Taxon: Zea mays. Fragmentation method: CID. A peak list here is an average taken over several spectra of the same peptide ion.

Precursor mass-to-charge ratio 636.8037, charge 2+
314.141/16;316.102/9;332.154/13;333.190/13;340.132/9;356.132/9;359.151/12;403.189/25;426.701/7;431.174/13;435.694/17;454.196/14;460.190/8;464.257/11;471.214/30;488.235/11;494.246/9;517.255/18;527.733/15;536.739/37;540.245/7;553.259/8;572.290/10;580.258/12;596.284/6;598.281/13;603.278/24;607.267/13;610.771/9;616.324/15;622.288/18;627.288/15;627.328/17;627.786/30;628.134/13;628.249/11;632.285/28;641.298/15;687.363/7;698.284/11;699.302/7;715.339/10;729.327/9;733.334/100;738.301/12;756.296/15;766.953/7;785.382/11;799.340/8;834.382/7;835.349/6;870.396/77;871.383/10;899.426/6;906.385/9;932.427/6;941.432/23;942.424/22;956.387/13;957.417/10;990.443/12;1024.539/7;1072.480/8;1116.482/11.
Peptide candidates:
1. SLMAHTDAEAAR	very strong
PTMs: none
Matched intensity: 56%
Cleavages seen: 7 of 11
Annotation:
314.141/16 (b3-H2O);316.102/9 (internal DAE);332.154/13 (b3);333.190/13 (none);340.132/9 (internal MAH);356.132/9 (none);359.151/12 (none);403.189/25 (b4);426.701/7 (y8-H2O++);431.174/13 (none);435.694/17 (y8++);454.196/14 (none);460.190/8 (none);464.257/11 (none);471.214/30 (y9++);488.235/11 (none);494.246/9 (none);517.255/18 (y5);527.733/15 (y10-H2O++);536.739/37 (y10++);540.245/7 (b5);553.259/8 (none);572.290/10 (none);580.258/12 (none);596.284/6 (none);598.281/13 (none);603.278/24 (none);607.267/13 (none);610.771/9 (none);616.324/15 (none);622.288/18 (none);627.288/15 (none);627.328/17 (none);627.786/30 (precursor-H2O++);628.134/13 (none);628.249/11 (none);632.285/28 (y6);641.298/15 (b6);687.363/7 (none);698.284/11 (none);699.302/7 (none);715.339/10 (y7-H2O);729.327/9 (none);733.334/100 (y7);738.301/12 (b7-H2O);756.296/15 (b7);766.953/7 (none);785.382/11 (none);799.340/8 (none);834.382/7 (none);835.349/6 (none);870.396/77 (y8);871.383/10 (none);899.426/6 (none);906.385/9 (none);932.427/6 (none);941.432/23 (y9);942.424/22 (y9 M+1);956.387/13 (b9);957.417/10 (none);990.443/12 (none);1024.539/7 (none);1072.480/8 (y10);1116.482/11 (none).